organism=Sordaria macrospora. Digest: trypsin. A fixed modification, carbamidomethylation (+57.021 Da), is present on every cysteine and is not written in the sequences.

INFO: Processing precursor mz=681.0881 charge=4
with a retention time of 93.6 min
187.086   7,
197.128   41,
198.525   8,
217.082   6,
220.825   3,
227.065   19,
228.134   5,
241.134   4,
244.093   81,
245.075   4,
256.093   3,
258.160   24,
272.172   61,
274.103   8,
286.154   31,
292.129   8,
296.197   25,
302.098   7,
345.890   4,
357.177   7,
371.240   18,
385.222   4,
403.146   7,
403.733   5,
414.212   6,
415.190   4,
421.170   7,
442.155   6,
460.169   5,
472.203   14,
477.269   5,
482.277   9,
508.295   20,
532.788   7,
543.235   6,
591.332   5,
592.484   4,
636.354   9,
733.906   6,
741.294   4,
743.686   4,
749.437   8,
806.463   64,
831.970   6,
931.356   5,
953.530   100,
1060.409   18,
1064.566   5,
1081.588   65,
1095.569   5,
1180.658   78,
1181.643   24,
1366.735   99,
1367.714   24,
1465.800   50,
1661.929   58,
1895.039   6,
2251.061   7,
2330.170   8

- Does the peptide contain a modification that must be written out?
  No reportable modification.

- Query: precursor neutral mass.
  2720.323 Da, from (m/z − 1.00728) × 4.

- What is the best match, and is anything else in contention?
  DQLDADTGDEPVVWVQFGLQHVPR 99%

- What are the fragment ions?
  * 272.172 = y2
* 371.240 = y3
* 508.295 = y4
* 636.354 = y5
* 749.437 = y6
* 806.463 = y7
* 403.733 = y7^2
* 953.530 = y8
* 477.269 = y8^2
* 1081.588 = y9
* 1180.658 = y10
* 1366.735 = y11
* 1465.800 = y12
* 1661.929 = y14
* 244.093 = b2
* 357.177 = b3
* 472.203 = b4
* 543.235 = b5
* 931.356 = b9
* 1060.409 = b10
* 1064.566 = y9-17
* 532.788 = y9-17^2
* 227.065 = b2-17
* 197.128 = internal PV
* 217.082 = internal DT
* 228.134 = internal VQ
* 245.075 = internal DE
* 256.093 = internal DTG-18
* 258.160 = internal VW-28
* 274.103 = internal DTG
* 286.154 = internal VW
* 296.197 = internal PVV
* 302.098 = internal DAD
* 385.222 = internal VVW
* 403.146 = internal DADT
* 414.212 = internal WVQ
* 482.277 = internal PVVW

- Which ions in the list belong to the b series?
  b2, b3, b4, b5, b9 and b10.

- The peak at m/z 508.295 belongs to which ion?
  m/z: 508.295 | Ion: y4 | Description: the last 4 residues (HVPR), charge 1+